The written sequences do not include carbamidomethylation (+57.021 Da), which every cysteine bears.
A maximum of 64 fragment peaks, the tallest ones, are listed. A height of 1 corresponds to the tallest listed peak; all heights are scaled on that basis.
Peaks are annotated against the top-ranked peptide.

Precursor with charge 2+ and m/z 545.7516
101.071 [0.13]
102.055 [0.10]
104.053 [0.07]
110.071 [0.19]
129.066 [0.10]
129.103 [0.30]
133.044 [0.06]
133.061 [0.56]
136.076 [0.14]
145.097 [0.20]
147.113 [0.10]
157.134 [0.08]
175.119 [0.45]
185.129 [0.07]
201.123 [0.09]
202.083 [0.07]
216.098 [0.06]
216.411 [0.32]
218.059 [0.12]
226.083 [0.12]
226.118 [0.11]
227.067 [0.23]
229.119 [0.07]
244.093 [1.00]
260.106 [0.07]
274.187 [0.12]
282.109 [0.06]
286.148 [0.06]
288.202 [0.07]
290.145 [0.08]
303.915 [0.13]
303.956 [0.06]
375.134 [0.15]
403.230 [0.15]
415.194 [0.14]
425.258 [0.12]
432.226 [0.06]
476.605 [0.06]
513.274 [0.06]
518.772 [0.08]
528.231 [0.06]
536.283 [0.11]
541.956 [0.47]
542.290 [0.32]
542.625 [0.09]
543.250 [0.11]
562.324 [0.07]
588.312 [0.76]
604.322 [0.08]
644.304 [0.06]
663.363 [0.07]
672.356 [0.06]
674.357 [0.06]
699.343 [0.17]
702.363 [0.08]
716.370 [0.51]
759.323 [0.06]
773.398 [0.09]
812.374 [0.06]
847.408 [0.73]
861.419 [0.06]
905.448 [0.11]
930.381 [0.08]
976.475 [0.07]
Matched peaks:
101.07	Q immonium
104.05	M immonium
175.12	y1
201.12	int LD-CO
216.10	a2
226.08	b2-H2O
227.07	b2-NH3
229.12	int LD
244.09	b2
260.11	int QM
286.15	y5-NH3 2+
290.15	y2
375.13	b3
403.23	y3
513.27	y4-H2O
588.31	y5
699.34	y6-NH3
716.37	y6
847.41	y7
Hits: {"DQMQGQLDR": "very strong"}
Mods: none; Molecular formula: C42H71N15O17S; Monoisotopic mass: 1089.4873 Da; Intensity explained: 47%; Bonds covered: 6 of 8; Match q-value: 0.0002; Source protein: Pleckstrin homology domain containing, family A member 5 (Plekha5, E9Q6H8); Protein positions: 837-845; Protein's organism: Mus musculus; Order not shown by the fragments: D1-Q2, G5-Q6

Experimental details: Sample organism: Mus musculus. Conditions of this sample: genotype: wild type; health: healthy. Protein cleavage by trypsin. The mass spectrometer used was Q Exactive HF-X, with HCD as the fragmentation method.